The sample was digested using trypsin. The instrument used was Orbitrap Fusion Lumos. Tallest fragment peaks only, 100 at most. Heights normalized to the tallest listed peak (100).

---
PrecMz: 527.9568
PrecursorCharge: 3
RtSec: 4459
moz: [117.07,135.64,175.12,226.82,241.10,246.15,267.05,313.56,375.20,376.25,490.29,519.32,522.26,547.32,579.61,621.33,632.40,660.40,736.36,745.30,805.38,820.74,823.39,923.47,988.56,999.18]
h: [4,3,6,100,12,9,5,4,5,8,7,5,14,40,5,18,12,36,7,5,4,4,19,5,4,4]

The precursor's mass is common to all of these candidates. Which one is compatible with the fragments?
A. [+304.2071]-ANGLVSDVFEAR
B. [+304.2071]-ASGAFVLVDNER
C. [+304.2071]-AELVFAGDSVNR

[+304.2071]-ANGLVSDVFEAR, choice A.

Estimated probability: 0.99
Fragment ions:
y1 175.12
y2 246.15
y3 375.20
y4 522.26
y5 621.33
y6 736.36
y7 823.39
b1 376.25
b2 490.29
b3 547.32
b4 660.40
y7-18 805.38
a3 519.32
a4 632.40